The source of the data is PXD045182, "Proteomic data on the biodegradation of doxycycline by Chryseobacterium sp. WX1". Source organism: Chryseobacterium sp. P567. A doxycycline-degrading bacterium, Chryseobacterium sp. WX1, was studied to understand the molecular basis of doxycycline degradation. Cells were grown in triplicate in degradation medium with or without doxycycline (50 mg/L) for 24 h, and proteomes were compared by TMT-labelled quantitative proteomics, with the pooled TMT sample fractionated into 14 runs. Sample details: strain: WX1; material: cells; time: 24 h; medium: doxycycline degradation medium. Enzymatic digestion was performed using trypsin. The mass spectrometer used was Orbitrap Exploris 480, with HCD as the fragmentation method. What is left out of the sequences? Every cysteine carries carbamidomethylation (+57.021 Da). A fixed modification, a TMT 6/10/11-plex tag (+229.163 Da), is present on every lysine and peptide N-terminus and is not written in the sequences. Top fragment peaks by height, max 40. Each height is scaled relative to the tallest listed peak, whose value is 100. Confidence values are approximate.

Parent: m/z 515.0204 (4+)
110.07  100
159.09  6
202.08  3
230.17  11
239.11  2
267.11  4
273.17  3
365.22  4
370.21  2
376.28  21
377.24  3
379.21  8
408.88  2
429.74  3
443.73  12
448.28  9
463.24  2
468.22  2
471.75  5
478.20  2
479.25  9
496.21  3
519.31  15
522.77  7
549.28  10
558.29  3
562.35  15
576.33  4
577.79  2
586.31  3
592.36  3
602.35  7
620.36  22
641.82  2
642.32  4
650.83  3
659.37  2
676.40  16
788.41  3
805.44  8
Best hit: FAATHEASAHENWK
Match confidence: secure, 99%
Modified residues: only the fixed ones
Theoretical neutral mass: 2056.0532 Da
Precursor error: -0.4 ppm
Share of listed intensity explained: 93%
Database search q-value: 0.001
Measured neutral mass: 2056.052 Da
Order taken from the database: none
Fragment matches:
- imm. H, 110.07
- imm. W, 159.09
- cleaved tag, 230.17
- internal-TH, 239.11
- internal-HE, 267.11
- y2-NH3²⁺, 273.17
- b5-H2O²⁺, 370.21
- y1, 376.28
- b1, 377.24
- b5²⁺, 379.21
- b6²⁺, 443.73
- b2, 448.28
- y5-NH3²⁺, 463.24
- y5²⁺, 471.75
- b7²⁺, 479.25
- b3, 519.31
- b8²⁺, 522.77
- b9-H2O²⁺, 549.28
- b9²⁺, 558.29
- y2, 562.35
- y8-NH3²⁺, 577.79
- y8²⁺, 586.31
- a4, 592.36
- b4-H2O, 602.35
- b4, 620.36
- y9-H2O²⁺, 641.82
- y9-NH3²⁺, 642.32
- y9²⁺, 650.83
- y3-NH3, 659.37
- y3, 676.40
- y4-NH3, 788.41
- y4, 805.44